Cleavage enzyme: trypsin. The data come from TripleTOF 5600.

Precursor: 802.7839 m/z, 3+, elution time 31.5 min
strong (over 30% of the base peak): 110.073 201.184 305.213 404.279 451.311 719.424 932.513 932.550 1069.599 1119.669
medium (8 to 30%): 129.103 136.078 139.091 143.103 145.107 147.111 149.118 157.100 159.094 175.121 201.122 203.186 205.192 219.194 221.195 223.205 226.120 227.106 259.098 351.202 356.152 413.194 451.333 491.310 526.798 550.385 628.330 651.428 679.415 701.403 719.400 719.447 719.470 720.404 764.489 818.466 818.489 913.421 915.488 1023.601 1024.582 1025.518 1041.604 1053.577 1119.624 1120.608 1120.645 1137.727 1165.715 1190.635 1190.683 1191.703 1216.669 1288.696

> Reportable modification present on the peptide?
Yes, it has an iTRAQ 8-plex tag on the N-terminus and an iTRAQ 8-plex tag on K16.

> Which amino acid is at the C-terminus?
It is lysine (K).

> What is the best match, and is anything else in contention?
(itraq8)-VSLDVNHFAPEELTVK(itraq8)
Match confidence: very high
Not ruled out: n/a

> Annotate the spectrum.
m/z 110.073: imm. H
m/z 201.122: int(SL)
m/z 305.213: cleaved tag
m/z 404.279: b1
m/z 451.311: y1
m/z 491.310: b2
m/z 550.385: y2
m/z 651.428: y3
m/z 701.403: b4-H2O
m/z 719.424: b4
m/z 818.489: b5
m/z 932.550: b6
m/z 1069.599: b7
m/z 1119.669: y7
m/z 1190.683: y8
m/z 1216.669: b8

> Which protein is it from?
Heat shock protein beta-1 (HSPB1, M3WWP2), residues 97 to 112 (other genes whose proteins hold it: 1).